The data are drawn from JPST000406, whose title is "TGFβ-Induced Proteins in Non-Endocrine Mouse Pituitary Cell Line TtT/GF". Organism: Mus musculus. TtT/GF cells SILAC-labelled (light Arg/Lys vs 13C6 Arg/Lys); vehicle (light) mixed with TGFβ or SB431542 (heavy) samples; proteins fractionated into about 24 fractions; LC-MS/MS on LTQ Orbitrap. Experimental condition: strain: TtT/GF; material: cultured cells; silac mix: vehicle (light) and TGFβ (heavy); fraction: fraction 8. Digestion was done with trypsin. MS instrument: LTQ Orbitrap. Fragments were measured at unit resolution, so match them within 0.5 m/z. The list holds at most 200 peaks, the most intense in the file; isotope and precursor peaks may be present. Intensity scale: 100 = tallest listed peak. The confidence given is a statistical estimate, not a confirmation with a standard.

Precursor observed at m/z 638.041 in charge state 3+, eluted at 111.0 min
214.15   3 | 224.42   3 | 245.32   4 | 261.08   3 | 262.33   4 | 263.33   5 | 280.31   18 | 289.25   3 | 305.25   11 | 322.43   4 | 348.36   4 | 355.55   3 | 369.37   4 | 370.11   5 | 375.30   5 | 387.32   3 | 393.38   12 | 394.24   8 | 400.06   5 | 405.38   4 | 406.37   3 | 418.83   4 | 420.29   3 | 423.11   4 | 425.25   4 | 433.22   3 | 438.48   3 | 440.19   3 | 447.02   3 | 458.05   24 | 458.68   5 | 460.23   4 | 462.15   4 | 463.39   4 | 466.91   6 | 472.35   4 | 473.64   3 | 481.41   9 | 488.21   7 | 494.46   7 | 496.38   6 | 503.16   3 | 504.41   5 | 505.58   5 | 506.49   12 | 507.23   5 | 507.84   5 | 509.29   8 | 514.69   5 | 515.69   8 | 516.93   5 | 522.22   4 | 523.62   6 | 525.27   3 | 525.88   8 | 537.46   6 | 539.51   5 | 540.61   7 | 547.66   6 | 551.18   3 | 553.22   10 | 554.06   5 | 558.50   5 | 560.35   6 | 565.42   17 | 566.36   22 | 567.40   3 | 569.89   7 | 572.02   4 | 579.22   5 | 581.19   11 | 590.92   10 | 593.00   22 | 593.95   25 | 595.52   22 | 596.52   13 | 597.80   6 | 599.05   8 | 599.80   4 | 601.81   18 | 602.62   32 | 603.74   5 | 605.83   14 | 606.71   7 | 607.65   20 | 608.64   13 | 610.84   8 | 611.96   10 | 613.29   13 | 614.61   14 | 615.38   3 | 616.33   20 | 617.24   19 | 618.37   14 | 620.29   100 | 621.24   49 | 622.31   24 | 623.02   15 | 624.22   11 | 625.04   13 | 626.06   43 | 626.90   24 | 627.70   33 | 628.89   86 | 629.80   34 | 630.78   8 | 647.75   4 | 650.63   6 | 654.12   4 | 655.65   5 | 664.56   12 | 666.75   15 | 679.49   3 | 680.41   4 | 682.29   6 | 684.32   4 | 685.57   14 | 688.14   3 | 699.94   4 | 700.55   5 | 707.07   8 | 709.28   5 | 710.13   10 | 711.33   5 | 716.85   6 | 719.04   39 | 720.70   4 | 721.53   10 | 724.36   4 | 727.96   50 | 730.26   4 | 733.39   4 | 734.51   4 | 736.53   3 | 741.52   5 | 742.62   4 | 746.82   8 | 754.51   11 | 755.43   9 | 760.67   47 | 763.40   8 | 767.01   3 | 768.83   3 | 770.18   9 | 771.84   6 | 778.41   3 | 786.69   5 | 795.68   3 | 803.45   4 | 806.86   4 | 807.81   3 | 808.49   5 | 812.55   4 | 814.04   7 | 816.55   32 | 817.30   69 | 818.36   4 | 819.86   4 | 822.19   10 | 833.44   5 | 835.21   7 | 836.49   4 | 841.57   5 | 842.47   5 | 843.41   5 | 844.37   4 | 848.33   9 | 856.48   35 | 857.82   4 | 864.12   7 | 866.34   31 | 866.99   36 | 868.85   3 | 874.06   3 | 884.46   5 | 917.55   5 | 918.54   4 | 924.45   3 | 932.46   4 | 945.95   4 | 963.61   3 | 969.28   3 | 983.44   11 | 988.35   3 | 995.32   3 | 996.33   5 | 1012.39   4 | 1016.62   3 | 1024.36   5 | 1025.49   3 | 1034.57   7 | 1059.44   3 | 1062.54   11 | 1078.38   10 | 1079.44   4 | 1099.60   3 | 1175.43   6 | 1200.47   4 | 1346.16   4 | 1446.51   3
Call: VTWAPPPSIELTNLLVR(+6)
Match probability: 0.99
Chemical formula: C83[13C]6H144N22O24; Explained intensity: 27%; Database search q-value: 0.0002; Taxon: Mus musculus; Measured neutral mass: 1911.101 Da; Stretches of unproven order: V1-T2, P5-S8
Annotated peaks:
- y2, 280.31
- y3, 393.38
- b4, 458.05
- y4, 506.49
- y5, 620.29
- y5+i, 621.24
- y13-H2O(2+), 719.04
- y6, 721.53
- y13(2+), 727.96
- y14-H2O(2+), 754.51
- b14(2+), 760.67
- y14(2+), 763.40
- b15(2+), 817.30
- b8, 836.49
- y15(2+), 856.48
- b16(2+), 866.34
- y8, 963.61
- b10, 1078.38
- b10+i, 1079.44